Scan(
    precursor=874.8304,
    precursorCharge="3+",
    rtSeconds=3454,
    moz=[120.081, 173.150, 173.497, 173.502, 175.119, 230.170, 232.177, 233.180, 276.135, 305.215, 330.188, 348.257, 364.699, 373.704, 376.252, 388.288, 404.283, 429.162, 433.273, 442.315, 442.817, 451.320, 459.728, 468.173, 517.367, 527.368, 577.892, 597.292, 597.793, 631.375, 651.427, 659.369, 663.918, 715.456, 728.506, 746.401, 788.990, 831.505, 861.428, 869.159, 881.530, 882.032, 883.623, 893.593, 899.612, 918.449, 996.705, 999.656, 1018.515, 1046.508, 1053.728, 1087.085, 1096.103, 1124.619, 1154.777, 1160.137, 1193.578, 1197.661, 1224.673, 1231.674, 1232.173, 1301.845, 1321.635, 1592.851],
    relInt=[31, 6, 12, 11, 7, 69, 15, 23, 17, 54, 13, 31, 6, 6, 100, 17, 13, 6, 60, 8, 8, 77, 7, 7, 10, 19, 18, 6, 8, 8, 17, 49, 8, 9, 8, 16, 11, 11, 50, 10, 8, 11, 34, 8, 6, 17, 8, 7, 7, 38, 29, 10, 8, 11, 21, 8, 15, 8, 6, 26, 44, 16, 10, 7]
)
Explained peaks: y1 at 451.320, y2 at 883.623, y2²⁺ at 442.315, y3 at 996.705, y4 at 1053.728, y4²⁺ at 527.368, y5 at 1154.777, y5²⁺ at 577.892, y6 at 1301.845, y6²⁺ at 651.427, y7²⁺ at 715.456, y8²⁺ at 788.990, y10²⁺ at 881.530, b1 at 376.252, b2 at 433.273, b4 at 659.369, b5 at 746.401, b6 at 861.428, b7 at 918.449, b8 at 1046.508, b9 at 1193.578, b10 at 1321.635, y14-NH3²⁺ at 1087.085, a1 at 348.257, a4 at 631.375, a8 at 1018.515, p-NH3³⁺ at 869.159, internal QF at 276.135, internal PESD at 429.162, imm. F at 120.081, whole tag at 305.215, y2²⁺+i at 442.817, y10²⁺+i at 882.032
Putative peptide: [TMTpro]-AGPESDGQFQFTGIK[TMTpro]K[TMTpro]
Estimated confidence: 99%
Runners-up: nothing close
Elemental formula: C100[13C]21H191N23[15N]6O34; Mass error: +2.2 ppm; Share of listed intensity explained: 67%; Order not fixed by the main ion series: P3-E4

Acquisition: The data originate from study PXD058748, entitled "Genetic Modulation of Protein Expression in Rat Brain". Sample species: Rattus norvegicus. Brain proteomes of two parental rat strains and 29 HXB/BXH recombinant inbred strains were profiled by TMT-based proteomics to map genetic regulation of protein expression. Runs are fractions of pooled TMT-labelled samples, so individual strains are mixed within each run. The sample: material: whole brain. Proteolysis was carried out with trypsin. Instrument: Orbitrap Fusion, HCD.